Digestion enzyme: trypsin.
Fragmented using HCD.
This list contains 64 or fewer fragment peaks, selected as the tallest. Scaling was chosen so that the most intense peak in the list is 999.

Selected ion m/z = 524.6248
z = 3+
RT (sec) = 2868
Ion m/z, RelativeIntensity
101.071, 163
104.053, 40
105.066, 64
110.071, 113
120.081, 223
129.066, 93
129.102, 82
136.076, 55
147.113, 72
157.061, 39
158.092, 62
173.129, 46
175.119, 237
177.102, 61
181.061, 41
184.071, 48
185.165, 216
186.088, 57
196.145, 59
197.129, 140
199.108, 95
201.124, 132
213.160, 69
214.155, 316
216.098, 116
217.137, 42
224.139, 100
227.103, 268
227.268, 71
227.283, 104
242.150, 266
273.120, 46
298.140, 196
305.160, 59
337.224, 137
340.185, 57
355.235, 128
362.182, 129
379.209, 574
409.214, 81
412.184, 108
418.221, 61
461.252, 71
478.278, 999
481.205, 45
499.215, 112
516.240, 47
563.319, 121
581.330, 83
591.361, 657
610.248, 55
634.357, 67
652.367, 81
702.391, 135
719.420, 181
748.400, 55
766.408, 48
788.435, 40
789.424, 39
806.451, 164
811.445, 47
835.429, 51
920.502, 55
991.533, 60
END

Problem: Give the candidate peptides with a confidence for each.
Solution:
1. QILPEANSQIVGFR (99%)

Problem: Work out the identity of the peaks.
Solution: y1 = 175.119; y3 = 379.209; y4 = 478.278; y5 = 591.361; y6 = 719.420; y7 = 806.451; y8 = 920.502; y9 = 991.533; b2 = 242.150; b3 = 355.235; b5 = 581.330; b6 = 652.367; b7 = 766.408; y1-NH3 = 158.092; y2-NH3 = 305.160; y3-NH3 = 362.182; y4-NH3 = 461.252; y6-NH3 = 702.391; y7-H2O = 788.435; y7-NH3 = 789.424; b2-H2O = 224.139; b3-H2O = 337.224; b5-H2O = 563.319; b6-H2O = 634.357; b7-H2O = 748.400; b8-H2O = 835.429; a1 = 101.071; a2 = 214.155; int(IV-CO) = 185.165; int(AN) = 186.088; int(PE-CO) = 199.108; int(IV) = 213.160; int(SQ) = 216.098; int(PE) = 227.103; int(ANS) = 273.120; int(PEA) = 298.140; int(LPE) = 340.185; int(PEAN) = 412.184; int(PEANS) = 499.215; immonium F = 120.081

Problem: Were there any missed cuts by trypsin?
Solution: No missed cleavages.